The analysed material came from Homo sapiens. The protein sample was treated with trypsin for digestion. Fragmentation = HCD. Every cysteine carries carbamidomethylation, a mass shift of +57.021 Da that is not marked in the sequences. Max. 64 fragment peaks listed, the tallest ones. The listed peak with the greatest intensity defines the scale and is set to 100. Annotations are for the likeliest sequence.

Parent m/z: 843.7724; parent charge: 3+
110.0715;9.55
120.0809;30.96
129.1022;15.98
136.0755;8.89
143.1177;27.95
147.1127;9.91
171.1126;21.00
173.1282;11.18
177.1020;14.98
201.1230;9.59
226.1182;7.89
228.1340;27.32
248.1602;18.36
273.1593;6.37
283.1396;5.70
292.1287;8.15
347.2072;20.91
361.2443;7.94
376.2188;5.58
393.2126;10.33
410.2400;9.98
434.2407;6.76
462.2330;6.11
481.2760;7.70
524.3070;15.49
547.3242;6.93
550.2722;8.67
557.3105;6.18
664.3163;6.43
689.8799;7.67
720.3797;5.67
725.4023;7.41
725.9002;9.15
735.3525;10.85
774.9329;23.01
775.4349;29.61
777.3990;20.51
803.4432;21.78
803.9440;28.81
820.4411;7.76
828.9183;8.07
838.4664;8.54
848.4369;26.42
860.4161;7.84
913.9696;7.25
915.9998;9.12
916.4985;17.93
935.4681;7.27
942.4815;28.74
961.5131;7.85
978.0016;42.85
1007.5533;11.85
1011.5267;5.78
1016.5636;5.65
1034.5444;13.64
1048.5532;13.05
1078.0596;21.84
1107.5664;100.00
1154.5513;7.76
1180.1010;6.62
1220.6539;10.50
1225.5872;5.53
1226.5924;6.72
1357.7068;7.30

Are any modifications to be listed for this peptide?
No, there is none to report.

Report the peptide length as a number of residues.
It has 25 residues.

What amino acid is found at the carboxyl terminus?
Lysine [K].

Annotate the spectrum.
147.1127 -> y1 +K; 248.1602 -> y2 +T; 361.2443 -> y3 +I; 524.3070 -> y4 +Y; 838.4664 -> y7 +NSI; 1107.5664 -> y10 +PGD; 1220.6539 -> y11 +I; 1357.7068 -> y12 +H; 828.9183 -> y15++ +GNQ; 913.9696 -> y17++ +GI; 942.4815 -> y18++ +G; 978.0016 -> y19++ +A; 1034.5444 -> y20++ +I; 1078.0596 -> y21++ +S; 1180.1010 -> y23++ +GF; 171.1126 -> b2 +GL; 228.1340 -> b3 +G; 462.2330 -> b5 +FS; 129.1022 -> y1-H2O; 557.3105 -> b6-H2O; 143.1177 -> a2; 434.2407 -> a5; 173.1282 -> internal-SI-CO; 201.1230 -> internal-SI; 292.1287 -> internal-GFS; 110.0715 -> immonium H; 120.0809 -> immonium F; 136.0755 -> immonium Y

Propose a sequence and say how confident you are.
GLGFSIAGGIGNQHIPGDNSIYITK
Confidence: 0.99
Alternatives: none

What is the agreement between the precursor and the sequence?
Against the calculated m/z of 843.7747, the error is -2.8 ppm.

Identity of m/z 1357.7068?
You are looking at y12 at m/z 1357.7068, which corresponds to the last 12 residues (HIPGDNSIYITK), charge 1+.

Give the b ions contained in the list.
b2, b3 and b5.